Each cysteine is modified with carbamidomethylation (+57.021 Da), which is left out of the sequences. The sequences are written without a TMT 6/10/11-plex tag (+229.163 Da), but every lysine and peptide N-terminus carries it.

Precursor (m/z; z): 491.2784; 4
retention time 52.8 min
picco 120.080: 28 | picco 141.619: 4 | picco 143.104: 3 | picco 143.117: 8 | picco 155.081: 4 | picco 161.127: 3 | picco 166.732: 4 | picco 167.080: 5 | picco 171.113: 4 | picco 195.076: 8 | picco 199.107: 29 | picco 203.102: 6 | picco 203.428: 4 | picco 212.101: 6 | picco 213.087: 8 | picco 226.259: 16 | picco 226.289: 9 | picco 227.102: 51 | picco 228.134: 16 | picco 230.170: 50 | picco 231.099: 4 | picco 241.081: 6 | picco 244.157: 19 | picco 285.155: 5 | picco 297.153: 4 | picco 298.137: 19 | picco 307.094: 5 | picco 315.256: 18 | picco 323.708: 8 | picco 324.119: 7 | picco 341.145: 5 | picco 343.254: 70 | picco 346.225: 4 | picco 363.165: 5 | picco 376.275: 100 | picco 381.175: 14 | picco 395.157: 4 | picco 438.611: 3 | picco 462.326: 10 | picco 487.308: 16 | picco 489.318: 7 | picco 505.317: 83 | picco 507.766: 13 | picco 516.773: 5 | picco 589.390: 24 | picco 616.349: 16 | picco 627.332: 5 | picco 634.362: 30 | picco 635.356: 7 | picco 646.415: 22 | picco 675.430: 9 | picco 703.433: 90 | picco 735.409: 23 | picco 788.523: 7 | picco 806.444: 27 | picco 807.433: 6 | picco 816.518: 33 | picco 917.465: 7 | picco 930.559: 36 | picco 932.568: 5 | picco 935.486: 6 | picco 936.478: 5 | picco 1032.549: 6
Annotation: {"y1 +K": 376.28, "y2 +E": 505.32, "y3 +E": 634.36, "y4 +T": 735.41, "y5 +A": 806.44, "y6 +E": 935.49, "y7 +P": 1032.55, "y7²⁺": 516.77, "b1 +I": 343.25, "b3 +FV": 589.39, "b4 +G": 646.42, "b5 +G": 703.43, "b6 +L": 816.52, "b7 +N": 930.56, "y2-H2O": 487.31, "y2-H2O²⁺": 244.16, "y3-H2O": 616.35, "y7-H2O²⁺": 507.77, "a1": 315.26, "a2": 462.33, "a6": 788.52, "int. GL-CO": 143.12, "int. GL": 171.11, "int. PE-CO": 199.11, "int. TE-CO": 203.10, "int. NP": 212.10, "int. TE-H2O": 213.09, "int. PE": 227.10, "int. LN": 228.13, "int. TE": 231.10, "int. GLN": 285.16, "int. PEA": 298.14, "int. NPE": 341.15, "F immonium": 120.08, "tag ion": 230.17}
Match: IFVGGLNPEATEEK [99%]
Mods: only the fixed ones | Molecular formula: C83[13C]8H146N18[15N]2O27 | Calculated monoisotopic mass: 1961.0875 Da | Explained intensity: 84% | Backbone bonds with an ion: 12 of 13 | Neutral mass: 1961.084 Da | Residues whose order the peaks leave open: F2-V3

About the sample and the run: Source species: Homo sapiens. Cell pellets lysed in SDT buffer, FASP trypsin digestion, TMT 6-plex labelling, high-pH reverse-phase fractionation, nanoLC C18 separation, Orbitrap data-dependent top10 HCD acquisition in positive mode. Experimental condition: strain: SaOS-2; material: osteosarcoma cells; tmt mix: MST4 overexpression and empty vector control, three replicates each. Proteins were proteolysed with trypsin. MS2 spectra: HCD, acquired on Orbitrap Fusion.